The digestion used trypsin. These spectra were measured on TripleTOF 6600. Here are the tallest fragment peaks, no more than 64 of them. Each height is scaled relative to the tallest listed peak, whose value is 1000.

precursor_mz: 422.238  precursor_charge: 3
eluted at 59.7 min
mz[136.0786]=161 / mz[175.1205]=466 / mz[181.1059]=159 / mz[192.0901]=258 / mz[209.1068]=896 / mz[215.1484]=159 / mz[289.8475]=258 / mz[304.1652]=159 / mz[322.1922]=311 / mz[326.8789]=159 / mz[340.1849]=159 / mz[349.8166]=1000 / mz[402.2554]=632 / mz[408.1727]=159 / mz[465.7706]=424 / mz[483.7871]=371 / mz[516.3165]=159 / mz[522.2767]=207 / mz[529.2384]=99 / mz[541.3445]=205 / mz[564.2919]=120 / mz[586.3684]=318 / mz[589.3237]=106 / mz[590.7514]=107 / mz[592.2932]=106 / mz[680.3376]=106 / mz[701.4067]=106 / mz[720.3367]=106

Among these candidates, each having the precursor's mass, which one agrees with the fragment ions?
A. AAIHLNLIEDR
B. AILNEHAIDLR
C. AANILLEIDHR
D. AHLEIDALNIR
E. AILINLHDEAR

D fits best.

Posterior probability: 99%
Annotated peaks: 175.1205 = y1 | 209.1068 = b2 | 322.1922 = b3 | 340.1849 = b6++ | 402.2554 = y3 | 586.3684 = y5 | 701.4067 = y6